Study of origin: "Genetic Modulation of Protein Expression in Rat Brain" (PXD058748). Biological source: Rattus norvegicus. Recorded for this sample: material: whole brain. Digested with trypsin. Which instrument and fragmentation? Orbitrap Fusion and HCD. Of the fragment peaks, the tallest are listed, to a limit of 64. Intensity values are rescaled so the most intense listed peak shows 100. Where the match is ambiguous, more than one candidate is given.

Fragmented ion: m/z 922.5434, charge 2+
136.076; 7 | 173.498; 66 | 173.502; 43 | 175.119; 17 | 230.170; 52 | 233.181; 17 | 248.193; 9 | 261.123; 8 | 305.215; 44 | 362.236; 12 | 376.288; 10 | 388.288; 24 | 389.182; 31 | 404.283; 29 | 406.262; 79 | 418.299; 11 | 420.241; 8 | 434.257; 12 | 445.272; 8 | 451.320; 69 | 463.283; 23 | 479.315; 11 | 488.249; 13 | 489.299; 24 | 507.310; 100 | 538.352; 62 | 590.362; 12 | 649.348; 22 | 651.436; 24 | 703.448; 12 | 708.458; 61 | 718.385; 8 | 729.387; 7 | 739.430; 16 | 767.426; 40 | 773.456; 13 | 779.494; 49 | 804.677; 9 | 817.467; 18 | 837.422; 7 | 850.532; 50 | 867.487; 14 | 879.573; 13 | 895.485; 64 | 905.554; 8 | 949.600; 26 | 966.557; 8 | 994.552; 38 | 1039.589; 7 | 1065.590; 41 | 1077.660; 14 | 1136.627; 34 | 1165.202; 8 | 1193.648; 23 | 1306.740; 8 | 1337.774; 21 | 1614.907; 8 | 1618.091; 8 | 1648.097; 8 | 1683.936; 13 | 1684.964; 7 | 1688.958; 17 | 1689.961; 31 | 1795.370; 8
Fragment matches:
m/z 507.310: b2
m/z 406.262: b1
m/z 451.320: y1
m/z 895.485: b5
m/z 538.352: y2
m/z 708.458: y4
m/z 850.532: y6
m/z 779.494: y5
m/z 305.215: tag ion
m/z 1065.590: b7
m/z 767.426: b4
m/z 994.552: b6
m/z 1136.627: b8
m/z 389.182: internal PYQ
m/z 949.600: y7
m/z 651.436: y3
m/z 489.299: b2-H2O
m/z 1193.648: b9
m/z 1337.774: y10
m/z 739.430: a4
m/z 867.487: a5
m/z 1077.660: y8
m/z 488.249: internal PYQV
m/z 479.315: a2
m/z 261.123: internal PY
m/z 966.557: a6
m/z 1306.740: b10
m/z 136.076: Y immonium
Proposed sequence: [+304.2071]-TTPYQVAAGISK[+304.2071] 99%
Modifications: a TMTpro tag on the N-terminus and a TMTpro tag on K12; Elemental formula: C71[13C]14H140N16[15N]4O24; Theoretical neutral mass: 1843.0700 Da; Precursor error: +1.2 ppm; Backbone bonds with an ion: 10 of 11; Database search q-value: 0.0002; Taxon: Rattus norvegicus; Residues whose order the peaks leave open: P3-Y4